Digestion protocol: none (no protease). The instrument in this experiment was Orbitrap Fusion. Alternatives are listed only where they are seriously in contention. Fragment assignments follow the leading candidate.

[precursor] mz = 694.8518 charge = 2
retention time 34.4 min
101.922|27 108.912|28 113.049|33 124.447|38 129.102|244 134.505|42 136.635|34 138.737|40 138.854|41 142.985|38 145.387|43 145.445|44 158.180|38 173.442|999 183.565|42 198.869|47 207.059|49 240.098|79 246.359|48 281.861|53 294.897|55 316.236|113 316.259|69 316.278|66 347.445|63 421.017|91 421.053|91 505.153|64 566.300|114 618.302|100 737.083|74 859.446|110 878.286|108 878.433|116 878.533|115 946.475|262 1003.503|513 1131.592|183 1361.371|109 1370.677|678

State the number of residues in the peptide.
11 amino acid residues.

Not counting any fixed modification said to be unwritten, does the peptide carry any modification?
No, there is none to report.

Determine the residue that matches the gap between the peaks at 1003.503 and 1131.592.
It works out to 128.089, which fits lysine (K) (residue mass 128.095).

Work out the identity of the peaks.
618.302 y_4, 859.446 y_6, 946.475 y_7, 1003.503 y_8, 1131.592 y_9, 566.300 y_9 2+, 240.098 b_2-H2O

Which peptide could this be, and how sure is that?
QEKGSQLQERW, 99%

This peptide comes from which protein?
Microtubule-actin cross-linking factor 1, isoforms 1/2/3/4/5 (MACF1, Q9UPN3), residues 1246 to 1256.

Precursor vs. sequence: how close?
The error is +3.3 ppm, given a calculated m/z of 694.8495.